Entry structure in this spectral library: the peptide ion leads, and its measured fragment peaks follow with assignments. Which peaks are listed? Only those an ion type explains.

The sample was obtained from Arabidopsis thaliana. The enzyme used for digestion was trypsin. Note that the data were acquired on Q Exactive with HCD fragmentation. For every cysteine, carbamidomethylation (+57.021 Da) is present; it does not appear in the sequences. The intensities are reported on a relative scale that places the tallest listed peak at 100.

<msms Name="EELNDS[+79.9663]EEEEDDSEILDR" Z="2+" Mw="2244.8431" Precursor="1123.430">
<peak_mz>175.119 229.118 259.093 290.146 354.166 403.230 516.314 583.236 645.358 732.389 847.416 888.858 962.443 994.386 1073.473 1074.442 1091.486 1114.433 1114.919 1202.517 1220.528 1331.559 1349.572 1478.617 1547.634 1645.618 1662.658 1760.645 1874.687</peak_mz>
<I>48 24 53 61 16 100 58 20 18 44 52 24 76 38 15 91 88 20 37 17 95 20 65 22 25 25 46 21 17</I>
<ion>"y(1)" "internal LD" "b(2)" "y(2)" "b(3)-H2O" "y(3)" "y(4)" "b(5)-H2O" "y(5)" "y(6)" "y(7)" "y(15)-H3PO4 2+" "y(8)" "y(16) 2+" "y(9)-H2O" "p-H3PO4 2+" "y(9)" "p-H2O 2+" "p-NH3 2+" "y(10)-H2O" "y(10)" "y(11)-H2O" "y(11)" "y(12)" "y(13)-H3PO4" "y(13)" "y(14)-H3PO4" "y(14)" "y(15)"</ion>
</msms>
Posterior probability: 0.99